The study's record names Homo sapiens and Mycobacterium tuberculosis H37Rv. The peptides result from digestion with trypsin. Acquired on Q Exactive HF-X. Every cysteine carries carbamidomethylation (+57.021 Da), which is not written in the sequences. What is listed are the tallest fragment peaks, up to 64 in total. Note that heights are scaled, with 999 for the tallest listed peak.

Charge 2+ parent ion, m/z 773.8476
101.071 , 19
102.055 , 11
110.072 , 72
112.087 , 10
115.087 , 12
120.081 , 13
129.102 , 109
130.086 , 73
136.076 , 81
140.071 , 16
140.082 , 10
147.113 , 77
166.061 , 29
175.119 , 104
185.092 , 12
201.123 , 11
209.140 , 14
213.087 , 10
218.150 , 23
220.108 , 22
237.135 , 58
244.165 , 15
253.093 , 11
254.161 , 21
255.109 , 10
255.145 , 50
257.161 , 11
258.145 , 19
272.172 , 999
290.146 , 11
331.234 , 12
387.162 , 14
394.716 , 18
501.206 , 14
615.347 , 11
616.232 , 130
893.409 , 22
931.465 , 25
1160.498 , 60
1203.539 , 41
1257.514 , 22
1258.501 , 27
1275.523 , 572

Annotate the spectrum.
112.09 = immonium R-NH3, 175.12 = y1, 185.09 = internal-DP-CO, 213.09 = internal-DP, 254.16 = y2-H2O, 255.11 = b2-NH3, 255.15 = y2-NH3, 272.17 = y2, 387.16 = b3, 501.21 = b4, 616.23 = b5, 931.47 = y8, 1160.50 = b10, 1257.51 = b11-H2O, 1258.50 = b11-NH3, 1275.52 = b11

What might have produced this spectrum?
DRDNDGWLTSDPR
Reliability: very strong, 99%

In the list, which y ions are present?
y1, y2 and y8.